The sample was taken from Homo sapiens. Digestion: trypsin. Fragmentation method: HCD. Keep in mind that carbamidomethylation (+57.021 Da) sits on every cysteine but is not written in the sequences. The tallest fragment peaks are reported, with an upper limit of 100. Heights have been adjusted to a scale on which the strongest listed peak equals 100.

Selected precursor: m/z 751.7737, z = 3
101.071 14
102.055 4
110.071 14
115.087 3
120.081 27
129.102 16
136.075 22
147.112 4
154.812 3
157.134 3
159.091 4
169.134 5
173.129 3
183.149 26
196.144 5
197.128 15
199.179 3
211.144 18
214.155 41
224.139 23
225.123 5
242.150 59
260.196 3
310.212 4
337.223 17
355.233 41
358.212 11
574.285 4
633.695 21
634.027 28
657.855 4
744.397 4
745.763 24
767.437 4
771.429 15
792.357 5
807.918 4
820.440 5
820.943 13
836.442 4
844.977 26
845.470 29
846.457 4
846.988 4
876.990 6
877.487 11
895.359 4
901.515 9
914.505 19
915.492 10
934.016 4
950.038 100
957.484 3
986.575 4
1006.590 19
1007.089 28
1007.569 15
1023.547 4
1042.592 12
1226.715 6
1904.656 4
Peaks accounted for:
147.11  y1
260.20  y2
767.44  y6
914.51  y7
1042.59  y8
1226.72  y10
771.43  y13++
844.98  y14++
901.52  y15++
950.04  y16++
633.70  y16+++
1006.59  y17++
242.15  b2
355.23  b3
876.99  b15++
129.10  y1-H2O
836.44  y14-NH3++
224.14  b2-H2O
225.12  b2-NH3
337.22  b3-H2O
101.07  a1
214.16  a2
745.76  precursor-H2O+++
183.15  int(IP-CO)
211.14  int(IP)
358.21  int(PIF)
574.29  int(PIFTD)
102.06  Imm-E
110.07  Imm-H
120.08  Imm-F
634.03  y16+++ 13C
877.49  b15++ 13C
1007.09  y17++ 13C
Suggested sequence: QLIPIFTDVALKFEHQLIK
Match probability: 0.99
Mass error: +2.7 ppm; From protein: General transcription factor 3C polypeptide 4 (GTF3C4, Q9UKN8); Residues: 449-467; Organism: Homo sapiens; Neutral mass: 2252.299 Da; Residues the ladder does not order: Q1-L2, T7-V9, A10-L11, E14-H15, Q16-L17